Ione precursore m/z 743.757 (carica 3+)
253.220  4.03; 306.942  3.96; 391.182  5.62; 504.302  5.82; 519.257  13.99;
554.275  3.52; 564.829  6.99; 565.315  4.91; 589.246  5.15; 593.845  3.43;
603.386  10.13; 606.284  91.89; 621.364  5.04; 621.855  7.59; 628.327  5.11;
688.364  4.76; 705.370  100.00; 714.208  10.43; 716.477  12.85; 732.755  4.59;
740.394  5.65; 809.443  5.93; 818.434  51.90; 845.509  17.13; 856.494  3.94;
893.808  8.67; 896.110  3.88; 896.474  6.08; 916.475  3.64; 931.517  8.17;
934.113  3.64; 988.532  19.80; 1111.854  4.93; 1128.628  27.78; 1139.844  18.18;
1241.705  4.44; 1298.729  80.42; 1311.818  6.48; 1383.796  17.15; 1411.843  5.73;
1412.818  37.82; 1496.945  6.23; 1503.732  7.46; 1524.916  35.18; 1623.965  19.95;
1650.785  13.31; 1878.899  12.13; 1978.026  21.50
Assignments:
519.26 → y4
606.28 → y5 +S
818.43 → y7 +LV
931.52 → y8 +L
988.53 → y9 +G
603.39 → b5
716.48 → b6 +L
845.51 → b7 +E
1128.63 → b10 +PDA
564.83 → b10++
1241.71 → b11 +L
621.36 → b11++
1298.73 → b12 +G
1411.84 → b13 +L
1524.92 → b14 +L
1623.97 → b15 +V
589.25 → y5-NH3
Best match: KVLYVLEPDALGLLVSQSER (99%)
Modifications: none
Intensity explained: 54%
Source protein: Glucanase (P43SY_000815, A0AAD5Q545)
Position in protein: 132-151
Precursor neutral mass: 2228.249 Da
Order not shown by the fragments: K1-V5, P8-A10, Q17-R20

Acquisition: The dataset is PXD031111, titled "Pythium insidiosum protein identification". Sample source (organism): Pythium sp. PV So7. The study profiles the secreted/extracellular proteome (secretome) of the human and animal pathogenic oomycete Pythium insidiosum, strain Pi-S, a clinical isolate. Cell-free culture filtrates from cultures grown at ambient (25 °C) and body (37 °C) temperature were analysed in duplicate to find temperature-responsive secreted proteins. Conditions of this sample: strain: Pi-S; material: cell-free culture filtrate; medium: Sabouraud dextrose broth; time: 7 days; treatment: 37 °C (body temperature). Enzyme used for proteolysis: trypsin. Instrument: Bruker Daltonics micrOTOF series.